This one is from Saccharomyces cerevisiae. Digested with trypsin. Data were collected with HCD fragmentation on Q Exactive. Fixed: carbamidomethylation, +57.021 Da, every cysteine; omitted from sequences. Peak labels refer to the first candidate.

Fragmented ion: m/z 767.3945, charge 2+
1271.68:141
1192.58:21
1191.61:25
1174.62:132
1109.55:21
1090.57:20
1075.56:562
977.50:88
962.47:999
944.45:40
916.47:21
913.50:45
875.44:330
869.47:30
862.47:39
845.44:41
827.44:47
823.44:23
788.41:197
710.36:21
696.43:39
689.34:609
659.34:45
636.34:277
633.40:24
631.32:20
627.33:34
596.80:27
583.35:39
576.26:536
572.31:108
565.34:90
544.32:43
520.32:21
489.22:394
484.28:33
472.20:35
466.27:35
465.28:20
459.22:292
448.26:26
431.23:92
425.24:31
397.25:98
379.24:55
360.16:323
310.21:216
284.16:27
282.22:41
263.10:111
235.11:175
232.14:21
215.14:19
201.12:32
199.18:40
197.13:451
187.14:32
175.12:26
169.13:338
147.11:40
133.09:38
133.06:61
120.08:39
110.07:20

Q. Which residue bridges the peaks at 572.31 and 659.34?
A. The spacing comes out at 87.03. That corresponds to serine (S), residue mass 87.03.

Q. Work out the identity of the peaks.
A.
ion	m/z
y9	962.47
y6	689.34
y10	1075.56
y5	576.26
int(PV)	197.13
y4	489.22
int(PV-28)	169.13
y8	875.44
b3	360.16
b4	459.22
y12(2+)	636.34
int(PVI)	310.21
y7	788.41
a2	235.11
y12	1271.68
y11	1174.62
b2	263.10
b5	572.31
int(PVIS)	397.25
a4	431.23
b8-18	827.44
b6	659.34
a5	544.32
b8	845.44
y9-18	944.45
immonium F	120.08
y4-17	472.20
y12-18(2+)	627.33
int(PVISS)	484.28
int(IS)	201.12
y1	175.12
y2	232.14

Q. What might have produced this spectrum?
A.
1. DFPVISSVLSPCGR (confidence 99%)
Probably mixed in: IITHPNFNGNTLDNDIM[Oxidation]LIK, charge 3, m/z 767.06; its peaks: y1 147.11, b4 465.28, y4 520.32, y5 633.40, y7 862.47, y8 977.50